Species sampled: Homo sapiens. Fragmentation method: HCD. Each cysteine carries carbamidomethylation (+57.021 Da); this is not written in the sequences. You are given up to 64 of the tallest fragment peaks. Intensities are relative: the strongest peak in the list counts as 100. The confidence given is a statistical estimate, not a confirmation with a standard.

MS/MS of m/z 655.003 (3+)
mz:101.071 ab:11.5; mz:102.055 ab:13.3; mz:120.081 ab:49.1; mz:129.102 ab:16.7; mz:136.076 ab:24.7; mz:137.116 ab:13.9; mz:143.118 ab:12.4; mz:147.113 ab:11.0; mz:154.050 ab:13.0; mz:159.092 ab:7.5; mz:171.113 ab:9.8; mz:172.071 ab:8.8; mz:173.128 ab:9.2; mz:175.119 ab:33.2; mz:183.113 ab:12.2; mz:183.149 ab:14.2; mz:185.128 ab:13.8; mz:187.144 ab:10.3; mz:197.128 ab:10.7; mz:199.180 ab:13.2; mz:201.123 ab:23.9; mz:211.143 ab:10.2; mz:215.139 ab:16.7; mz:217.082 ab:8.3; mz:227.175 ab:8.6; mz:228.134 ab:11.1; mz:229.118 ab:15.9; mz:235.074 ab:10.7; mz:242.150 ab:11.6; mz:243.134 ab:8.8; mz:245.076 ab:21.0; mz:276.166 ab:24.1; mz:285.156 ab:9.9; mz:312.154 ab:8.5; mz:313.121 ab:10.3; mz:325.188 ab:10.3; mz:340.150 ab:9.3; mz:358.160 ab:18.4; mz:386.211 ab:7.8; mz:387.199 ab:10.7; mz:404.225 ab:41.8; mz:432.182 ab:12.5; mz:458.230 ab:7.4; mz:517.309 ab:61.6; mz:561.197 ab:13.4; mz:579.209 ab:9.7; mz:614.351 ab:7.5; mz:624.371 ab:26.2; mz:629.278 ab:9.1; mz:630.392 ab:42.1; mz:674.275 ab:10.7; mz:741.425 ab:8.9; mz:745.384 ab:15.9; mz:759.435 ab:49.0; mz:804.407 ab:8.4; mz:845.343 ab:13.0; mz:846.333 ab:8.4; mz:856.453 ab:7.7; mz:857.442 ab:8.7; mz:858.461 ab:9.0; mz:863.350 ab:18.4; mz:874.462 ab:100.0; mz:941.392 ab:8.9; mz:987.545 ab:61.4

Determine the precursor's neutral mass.
1961.987 Da, obtained as 3 × (m/z − 1.00728).

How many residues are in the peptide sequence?
Peptide length = 18 residues.

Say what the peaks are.
y1 +R	175.119
y2 +T	276.166
y3 +Q	404.225
y4 +L	517.309
y5 +L	630.392
y6 +E	759.435
y7 +D	874.462
y8 +L	987.545
b2 +SM[+15.9949]	235.074
b6	579.209
b9 +ING	863.350
y3-H2O	386.211
y3-NH3	387.199
y6-H2O	741.425
y7-H2O	856.453
y7-NH3	857.442
b6-H2O	561.197
b7-H2O	674.275
b9-H2O	845.343
b9-NH3	846.333
internal-GL-CO	143.118
internal-GL	171.113
internal-NG	172.071
internal-TI-CO	187.144
internal-TI-H2O	197.128
internal-LL-CO	199.180
internal-LD-CO	201.123
internal-TI	215.139
internal-DE-CO	217.082
internal-LL	227.175
internal-IN	228.134
internal-LD	229.118
internal-LQ	242.150
internal-EL	243.134
internal-DE	245.076
internal-ING	285.156
internal-LDE-H2O	340.150
internal-LDE	358.160
imm(Q)	101.071
imm(E)	102.055

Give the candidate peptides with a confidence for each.
#1 SM[+15.9949]GEGTINGLLDELLQTR | 99%

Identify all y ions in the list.
y1, y2, y3, y4, y5, y6, y7 and y8.

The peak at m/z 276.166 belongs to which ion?
Ion: y2. m/z: 276.166. Corresponds to the last 2 residues (TR), charge 1+.

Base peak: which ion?
At m/z 874.462: y7, corresponding to the last 7 residues (DELLQTR), charge 1+.

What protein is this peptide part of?
Caspase recruitment domain-containing protein 16 (CARD16, Q5EG05), residues 16 to 33 (shared; other genes: 1).